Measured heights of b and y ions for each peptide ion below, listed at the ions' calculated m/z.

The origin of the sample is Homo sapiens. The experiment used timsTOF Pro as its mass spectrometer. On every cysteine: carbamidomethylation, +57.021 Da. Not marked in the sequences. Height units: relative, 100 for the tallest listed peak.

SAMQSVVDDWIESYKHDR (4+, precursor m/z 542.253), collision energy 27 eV
278.154:23 (y4++)
290.117:38 (b3+)
403.201:100 (y6++)
418.175:19 (b4+)
427.205:49 (y3+)
505.208:36 (b5+)
524.265:37 (y8++)
555.300:18 (y4+)
604.276:33 (b6+)
617.304:44 (y9++)
674.818:47 (y10++)
703.344:33 (b7+)
718.363:16 (y5+)
732.331:35 (y11++)
781.865:53 (y12++)
805.395:35 (y6+)
831.400:56 (y13++)
874.916:31 (y14++)
934.438:30 (y7+)
938.930:19 (b16++)
1047.522:31 (y8+)
1119.478:39 (b10+)
1348.628:8 (y10+)

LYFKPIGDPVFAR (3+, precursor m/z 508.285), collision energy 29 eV
246.156:9 (y2+)
277.155:20 (b2+)
393.224:100 (y3+)
486.269:55 (y9++)
492.293:72 (y4+)
550.317:49 (y10++)
552.318:20 (b4+)
589.346:97 (y5+)
649.371:20 (b5+)
705.382:37 (y12++)
761.394:61 (y7+)
762.455:27 (b6+)
874.478:30 (y8+)
934.503:11 (b8+)
971.531:53 (y9+)
1031.556:33 (b9+)

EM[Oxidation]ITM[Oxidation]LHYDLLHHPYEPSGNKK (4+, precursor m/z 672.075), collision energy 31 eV
277.085:33 (b2+)
390.169:19 (b3+)
446.272:26 (y4+)
510.261:59 (y9++)
533.304:38 (y5+)
578.791:100 (y10++)
630.357:21 (y6+)
638.252:45 (b5+)
647.320:59 (y11++)
759.400:30 (y7+)
760.404:35 (y13++)
765.360:42 (b12++)
817.918:9 (y14++)
833.889:50 (b13++)
882.416:57 (b14++)
899.450:32 (y15++)
922.463:16 (y8+)
967.979:31 (y16++)
1019.516:52 (y9+)
1024.521:55 (y17++)
1156.575:8 (y10+)
1279.570:39 (b10+)